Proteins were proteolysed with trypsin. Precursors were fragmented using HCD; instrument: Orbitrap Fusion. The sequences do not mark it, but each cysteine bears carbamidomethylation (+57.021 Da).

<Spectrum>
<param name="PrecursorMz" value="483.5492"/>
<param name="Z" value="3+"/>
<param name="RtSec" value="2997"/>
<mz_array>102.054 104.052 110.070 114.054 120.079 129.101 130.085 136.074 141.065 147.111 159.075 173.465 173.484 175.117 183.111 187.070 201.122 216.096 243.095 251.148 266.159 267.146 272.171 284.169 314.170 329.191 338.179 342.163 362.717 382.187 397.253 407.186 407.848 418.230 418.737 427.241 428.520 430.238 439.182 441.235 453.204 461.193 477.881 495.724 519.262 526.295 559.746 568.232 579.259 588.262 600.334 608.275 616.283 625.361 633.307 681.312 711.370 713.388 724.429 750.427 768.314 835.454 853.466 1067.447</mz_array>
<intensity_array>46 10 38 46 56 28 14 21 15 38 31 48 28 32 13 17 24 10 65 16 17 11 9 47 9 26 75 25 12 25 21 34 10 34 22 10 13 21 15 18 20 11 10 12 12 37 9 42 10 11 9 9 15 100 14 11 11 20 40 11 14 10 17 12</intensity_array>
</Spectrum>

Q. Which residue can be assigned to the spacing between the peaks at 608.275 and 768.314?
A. Observed difference: 160.039. Matching residue: cysteine (C) with carbamidomethylation. Residue mass: 160.031.

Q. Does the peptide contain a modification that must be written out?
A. No, none.

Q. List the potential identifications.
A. MLHPECLDDYR, very strong

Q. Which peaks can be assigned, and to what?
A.
ion	m/z
imm(E)	102.05
imm(M)	104.05
imm(H)	110.07
imm(Y)	136.07
y1	175.12
y2	338.18
b3	382.19
y3	453.20
y4	568.23
b5	608.28
y5	681.31
b6	768.31
y8	1067.45